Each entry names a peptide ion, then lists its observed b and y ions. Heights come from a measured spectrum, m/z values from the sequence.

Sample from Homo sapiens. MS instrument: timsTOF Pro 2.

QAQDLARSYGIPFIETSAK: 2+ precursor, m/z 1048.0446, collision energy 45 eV
mz:305.18 abundance:679 ann:y3+
mz:535.27 abundance:386 ann:y5+
mz:892.48 abundance:593 ann:y8+
mz:1033.51 abundance:886 ann:b9+
mz:1203.61 abundance:557 ann:b11+
mz:1225.65 abundance:1000 ann:y11+
mz:1300.66 abundance:622 ann:b12+
mz:1689.86 abundance:428 ann:b15+

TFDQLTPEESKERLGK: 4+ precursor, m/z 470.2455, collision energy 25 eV
mz:364.15 abundance:472 ann:b3+
mz:473.77 abundance:454 ann:y8++
mz:492.21 abundance:725 ann:b4+
mz:538.29 abundance:550 ann:y9++
mz:586.82 abundance:1000 ann:y10++
mz:602.36 abundance:290 ann:y5+
mz:605.29 abundance:82 ann:b5+
mz:637.34 abundance:435 ann:y11++
mz:693.88 abundance:338 ann:y12++
mz:706.34 abundance:178 ann:b6+
mz:730.46 abundance:271 ann:y6+
mz:817.49 abundance:521 ann:y7+
mz:946.53 abundance:197 ann:y8+
mz:1075.57 abundance:108 ann:y9+
mz:1172.63 abundance:89 ann:y10+

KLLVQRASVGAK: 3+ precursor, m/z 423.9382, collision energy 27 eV
mz:218.15 abundance:198 ann:y2+
mz:242.19 abundance:197 ann:b2+
mz:275.17 abundance:212 ann:y3+
mz:344.71 abundance:18 ann:y7++
mz:374.24 abundance:212 ann:y4+
mz:408.74 abundance:265 ann:y8++
mz:448.79 abundance:214 ann:b8++
mz:458.27 abundance:346 ann:y9++
mz:461.27 abundance:140 ann:y5+
mz:498.32 abundance:177 ann:b9++
mz:514.81 abundance:1000 ann:y10++
mz:526.83 abundance:185 ann:b10++
mz:532.31 abundance:142 ann:y6+
mz:562.35 abundance:298 ann:b11++
mz:571.36 abundance:683 ann:y11++
mz:688.41 abundance:206 ann:y7+
mz:738.50 abundance:76 ann:b6+
mz:809.54 abundance:165 ann:b7+
mz:816.47 abundance:214 ann:y8+
mz:896.57 abundance:136 ann:b8+
mz:915.54 abundance:405 ann:y9+
mz:995.64 abundance:130 ann:b9+
mz:1028.62 abundance:132 ann:y10+
mz:1052.66 abundance:105 ann:b10+

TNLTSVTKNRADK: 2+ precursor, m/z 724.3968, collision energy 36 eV
mz:216.10 abundance:1000 ann:b2+
mz:329.18 abundance:694 ann:b3+
mz:430.23 abundance:485 ann:b4+
mz:931.53 abundance:702 ann:y8+
mz:1018.56 abundance:75 ann:y9+
mz:1119.61 abundance:373 ann:y10+
mz:1232.70 abundance:381 ann:y11+
mz:1301.68 abundance:515 ann:b12+

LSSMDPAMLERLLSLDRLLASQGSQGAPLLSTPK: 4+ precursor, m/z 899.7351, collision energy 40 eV
mz:201.12 abundance:488 ann:b2+
mz:288.16 abundance:419 ann:b3+
mz:378.24 abundance:1000 ann:y7++
mz:419.20 abundance:384 ann:b4+
mz:442.27 abundance:576 ann:y9++
mz:534.22 abundance:826 ann:b5+
mz:549.81 abundance:610 ann:y11++
mz:578.32 abundance:651 ann:y12++
mz:616.29 abundance:390 ann:b11++
mz:672.84 abundance:494 ann:b12++
mz:685.87 abundance:343 ann:y14++
mz:721.39 abundance:494 ann:y15++
mz:755.47 abundance:529 ann:y7+
mz:826.50 abundance:512 ann:y8+
mz:829.44 abundance:768 ann:b15++
mz:883.52 abundance:622 ann:y9+
mz:912.52 abundance:477 ann:y18++
mz:965.00 abundance:273 ann:b17++
mz:1011.58 abundance:529 ann:y10+
mz:1021.54 abundance:116 ann:b18++
mz:1026.58 abundance:320 ann:y20++
mz:1070.09 abundance:390 ann:y21++
mz:1078.08 abundance:715 ann:b19++
mz:1126.63 abundance:326 ann:y22++
mz:1155.64 abundance:651 ann:y12+
mz:1157.12 abundance:267 ann:b21++
mz:1183.18 abundance:430 ann:y23++
mz:1249.66 abundance:343 ann:b23++
mz:1261.23 abundance:174 ann:y24++
mz:1283.70 abundance:186 ann:y13+
mz:1370.73 abundance:355 ann:y14+
mz:1382.29 abundance:285 ann:y26++
mz:1421.23 abundance:552 ann:b27++
mz:1531.86 abundance:430 ann:y29++
mz:1554.85 abundance:326 ann:y16+

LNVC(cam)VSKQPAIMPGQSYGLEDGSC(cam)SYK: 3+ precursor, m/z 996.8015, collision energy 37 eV
mz:228.13 abundance:254 ann:b2+
mz:310.18 abundance:300 ann:y2+
mz:327.20 abundance:165 ann:b3+
mz:397.21 abundance:137 ann:y3+
mz:487.23 abundance:209 ann:b4+
mz:513.77 abundance:220 ann:b9++
mz:549.29 abundance:235 ann:b10++
mz:557.24 abundance:150 ann:y4+
mz:558.24 abundance:183 ann:y10++
mz:586.30 abundance:156 ann:b5+
mz:605.83 abundance:513 ann:b11++
mz:644.27 abundance:100 ann:y5+
mz:671.35 abundance:193 ann:b12++
mz:673.33 abundance:133 ann:b6+
mz:683.28 abundance:383 ann:y12++
mz:701.29 abundance:144 ann:y6+
mz:719.88 abundance:230 ann:b13++
mz:747.31 abundance:159 ann:y13++
mz:748.39 abundance:204 ann:b14++
mz:801.43 abundance:193 ann:b7+
mz:812.42 abundance:248 ann:b15++
mz:816.32 abundance:235 ann:y7+
mz:824.35 abundance:1000 ann:y15++
mz:855.94 abundance:257 ann:b16++
mz:889.87 abundance:376 ann:y16++
mz:929.49 abundance:256 ann:b8+
mz:937.47 abundance:294 ann:b17++
mz:945.36 abundance:163 ann:y8+
mz:965.98 abundance:233 ann:b18++
mz:1022.52 abundance:120 ann:b19++
mz:1030.46 abundance:261 ann:y19++
mz:1058.45 abundance:130 ann:y9+
mz:1087.04 abundance:117 ann:b20++
mz:1094.49 abundance:165 ann:y20++
mz:1097.58 abundance:182 ann:b10+
mz:1115.47 abundance:126 ann:y10+
mz:1158.54 abundance:250 ann:y21++
mz:1173.07 abundance:35 ann:b22++
mz:1202.05 abundance:169 ann:y22++
mz:1210.66 abundance:178 ann:b11+
mz:1216.58 abundance:135 ann:b23++
mz:1278.53 abundance:117 ann:y11+
mz:1331.60 abundance:183 ann:y24++
mz:1341.70 abundance:304 ann:b12+
mz:1365.56 abundance:300 ann:y12+
mz:1381.14 abundance:163 ann:y25++
mz:1421.65 abundance:94 ann:b26++
mz:1493.62 abundance:200 ann:y13+
mz:1495.78 abundance:74 ann:b14+
mz:1550.64 abundance:180 ann:y14+
mz:1647.70 abundance:146 ann:y15+

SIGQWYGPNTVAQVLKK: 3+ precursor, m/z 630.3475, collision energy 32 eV
mz:201.12 abundance:209 ann:b2+
mz:386.20 abundance:488 ann:b4+
mz:388.29 abundance:199 ann:y3+
mz:393.27 abundance:214 ann:y7++
mz:443.79 abundance:404 ann:y8++
mz:549.34 abundance:303 ann:y10++
mz:572.28 abundance:163 ann:b5+
mz:577.85 abundance:336 ann:y11++
mz:615.42 abundance:197 ann:y5+
mz:659.38 abundance:1000 ann:y12++
mz:686.46 abundance:305 ann:y6+
mz:735.35 abundance:336 ann:b6+
mz:752.42 abundance:428 ann:y13++
mz:785.52 abundance:94 ann:y7+
mz:792.37 abundance:281 ann:b7+
mz:844.96 abundance:188 ann:y15++
mz:886.57 abundance:188 ann:y8+
mz:901.50 abundance:269 ann:y16++
mz:1000.61 abundance:192 ann:y9+
mz:1097.67 abundance:252 ann:y10+
mz:1104.51 abundance:195 ann:b10+
mz:1154.69 abundance:199 ann:y11+
mz:1317.75 abundance:70 ann:y12+
mz:1503.83 abundance:156 ann:y13+

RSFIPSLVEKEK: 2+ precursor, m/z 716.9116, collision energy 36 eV
mz:244.14 abundance:646 ann:b2+
mz:276.16 abundance:1000 ann:y2+
mz:404.25 abundance:260 ann:y3+
mz:504.29 abundance:866 ann:b4+
mz:533.29 abundance:402 ann:y4+
mz:632.36 abundance:291 ann:y5+
mz:688.38 abundance:220 ann:b6+
mz:801.46 abundance:315 ann:b7+
mz:832.48 abundance:291 ann:y7+
mz:900.53 abundance:283 ann:b8+
mz:929.53 abundance:370 ann:y8+
mz:1029.57 abundance:803 ann:b9+
mz:1157.67 abundance:441 ann:b10+
mz:1189.68 abundance:788 ann:y10+
mz:1286.71 abundance:142 ann:b11+

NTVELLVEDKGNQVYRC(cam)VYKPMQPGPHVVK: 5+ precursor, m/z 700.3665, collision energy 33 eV
mz:246.18 abundance:634 ann:y2+
mz:315.17 abundance:465 ann:b3+
mz:444.21 abundance:901 ann:b4+
mz:545.30 abundance:664 ann:y10++
mz:557.29 abundance:544 ann:b5+
mz:571.31 abundance:505 ann:b10++
mz:670.38 abundance:208 ann:b6+
mz:690.88 abundance:460 ann:y12++
mz:733.44 abundance:1000 ann:y7+
mz:980.01 abundance:381 ann:y16++
mz:1089.59 abundance:327 ann:y10+
mz:1141.07 abundance:94 ann:b19++

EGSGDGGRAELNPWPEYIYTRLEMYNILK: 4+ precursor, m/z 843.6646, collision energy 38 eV
mz:446.15 abundance:61 ann:b5+
mz:487.32 abundance:207 ann:y4+
mz:515.23 abundance:29 ann:b11++
mz:572.25 abundance:281 ann:b12++
mz:590.33 abundance:314 ann:y9++
mz:620.78 abundance:162 ann:b13++
mz:713.82 abundance:356 ann:b14++
mz:722.39 abundance:275 ann:y11++
mz:762.35 abundance:405 ann:b15++
mz:778.93 abundance:372 ann:y12++
mz:781.43 abundance:417 ann:y6+
mz:860.46 abundance:68 ann:y13++
mz:908.40 abundance:227 ann:b17++
mz:916.38 abundance:197 ann:b10+
mz:924.98 abundance:249 ann:y14++
mz:973.51 abundance:1000 ann:y15++
mz:1029.46 abundance:249 ann:b11+
mz:1046.47 abundance:207 ann:b19++
mz:1066.55 abundance:210 ann:y16++
mz:1097.00 abundance:68 ann:b20++
mz:1115.07 abundance:683 ann:y17++
mz:1143.50 abundance:275 ann:b12+
mz:1179.66 abundance:340 ann:y9+
mz:1231.59 abundance:139 ann:b22++
mz:1426.63 abundance:178 ann:b14+

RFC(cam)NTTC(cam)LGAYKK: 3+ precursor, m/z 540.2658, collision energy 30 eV
mz:304.18 abundance:424 ann:b2+
mz:340.15 abundance:109 ann:b5++
mz:390.68 abundance:406 ann:b6++
mz:420.23 abundance:323 ann:y7++
mz:438.27 abundance:445 ann:y3+
mz:464.21 abundance:528 ann:b3+
mz:470.75 abundance:633 ann:y8++
mz:509.31 abundance:336 ann:y4+
mz:521.27 abundance:284 ann:y9++
mz:566.33 abundance:1000 ann:y5+
mz:578.25 abundance:323 ann:b4+
mz:679.30 abundance:703 ann:b5+
mz:679.41 abundance:664 ann:y6+
mz:780.35 abundance:751 ann:b6+
mz:839.44 abundance:572 ann:y7+
mz:940.38 abundance:218 ann:b7+
mz:940.49 abundance:437 ann:y8+
mz:1041.54 abundance:432 ann:y9+
mz:1053.46 abundance:397 ann:b8+
mz:1110.48 abundance:192 ann:b9+

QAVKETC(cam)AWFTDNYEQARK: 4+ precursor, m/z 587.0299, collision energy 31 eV
mz:303.21 abundance:692 ann:y2+
mz:329.18 abundance:292 ann:b6++
mz:374.25 abundance:467 ann:y3+
mz:397.71 abundance:636 ann:y6++
mz:454.73 abundance:846 ann:y7++
mz:502.31 abundance:631 ann:y4+
mz:512.25 abundance:692 ann:y8++
mz:562.77 abundance:46 ann:y9++
mz:611.29 abundance:497 ann:b10++
mz:631.35 abundance:333 ann:y5+
mz:636.30 abundance:487 ann:y10++
mz:657.36 abundance:236 ann:b6+
mz:661.81 abundance:543 ann:b11++
mz:719.33 abundance:461 ann:b12++
mz:729.34 abundance:533 ann:y11++
mz:764.86 abundance:1000 ann:y12++
mz:776.35 abundance:441 ann:b13++
mz:794.42 abundance:441 ann:y6+
mz:817.39 abundance:518 ann:b7+
mz:844.88 abundance:508 ann:y13++
mz:888.42 abundance:574 ann:b8+
mz:895.40 abundance:379 ann:y14++
mz:908.46 abundance:456 ann:y7+
mz:959.92 abundance:528 ann:y15++
mz:1023.49 abundance:728 ann:y8+
mz:1074.50 abundance:359 ann:b9+
mz:1124.53 abundance:692 ann:y9+
mz:1271.60 abundance:374 ann:y10+
mz:1322.62 abundance:159 ann:b11+

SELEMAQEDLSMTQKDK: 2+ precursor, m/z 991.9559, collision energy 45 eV
mz:390.23 abundance:324 ann:y3+
mz:590.25 abundance:487 ann:b5+
mz:619.34 abundance:595 ann:y5+
mz:661.29 abundance:1000 ann:b6+
mz:750.38 abundance:400 ann:y6+
mz:950.50 abundance:546 ann:y8+
mz:1065.52 abundance:146 ann:y9+
mz:1322.63 abundance:432 ann:y11+
mz:1393.66 abundance:643 ann:y12+
mz:1465.62 abundance:135 ann:b13+

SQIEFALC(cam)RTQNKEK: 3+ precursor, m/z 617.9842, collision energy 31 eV
mz:216.10 abundance:203 ann:b2+
mz:276.16 abundance:102 ann:y2+
mz:329.18 abundance:157 ann:b3+
mz:458.22 abundance:161 ann:b4+
mz:518.29 abundance:121 ann:y4+
mz:532.27 abundance:99 ann:y8++
mz:588.81 abundance:45 ann:y9++
mz:605.29 abundance:77 ann:b5+
mz:624.33 abundance:421 ann:y10++
mz:676.33 abundance:98 ann:b6+
mz:697.86 abundance:175 ann:y11++
mz:747.40 abundance:64 ann:y6+
mz:762.39 abundance:475 ann:y12++
mz:788.90 abundance:140 ann:b13++
mz:818.93 abundance:1000 ann:y13++
mz:853.42 abundance:130 ann:b14++
mz:1176.62 abundance:75 ann:y9+